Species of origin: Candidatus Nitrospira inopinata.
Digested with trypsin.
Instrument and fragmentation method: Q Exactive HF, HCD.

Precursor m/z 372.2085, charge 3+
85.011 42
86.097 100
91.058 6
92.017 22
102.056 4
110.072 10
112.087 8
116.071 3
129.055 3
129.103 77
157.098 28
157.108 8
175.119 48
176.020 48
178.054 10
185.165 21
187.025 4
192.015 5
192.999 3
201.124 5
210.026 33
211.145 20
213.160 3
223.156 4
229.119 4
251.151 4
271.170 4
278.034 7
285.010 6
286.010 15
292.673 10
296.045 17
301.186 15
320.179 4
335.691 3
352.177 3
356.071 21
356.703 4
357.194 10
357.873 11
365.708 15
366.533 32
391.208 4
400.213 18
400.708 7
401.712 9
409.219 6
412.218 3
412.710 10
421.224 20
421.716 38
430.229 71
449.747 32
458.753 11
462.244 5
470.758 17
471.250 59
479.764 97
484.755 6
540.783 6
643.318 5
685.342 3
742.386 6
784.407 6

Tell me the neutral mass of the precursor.
The neutral mass is 1113.604 Da, from (m/z − 1.00728) × 3.

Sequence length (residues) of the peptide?
The peptide is 8 residues long.

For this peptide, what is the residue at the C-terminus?
R (arginine).

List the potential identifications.
[+43.0058]-LVEENRRR
Certainty: 0.90

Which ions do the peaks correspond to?
175.119 -> y1 +R; 301.186 -> y4++ +NRR; 365.708 -> y5++ +E; 430.229 -> y6++ +E; 479.764 -> y7++ +V; 320.179 -> y7+++; 157.098 -> b1 +[+43.0058]-L; 157.108 -> y1-H2O; 292.673 -> y4-NH3++; 356.703 -> y5-H2O++; 357.194 -> y5-NH3++; 421.224 -> y6-H2O++; 421.716 -> y6-NH3++; 471.250 -> y7-NH3++; 462.244 -> b7-NH3++; 129.103 -> a1; 366.533 -> parent-NH3+++; 201.124 -> int(VE-CO); 229.119 -> int(VE); 86.097 -> imm(L/I); 102.056 -> imm(E); 112.087 -> imm(R-NH3)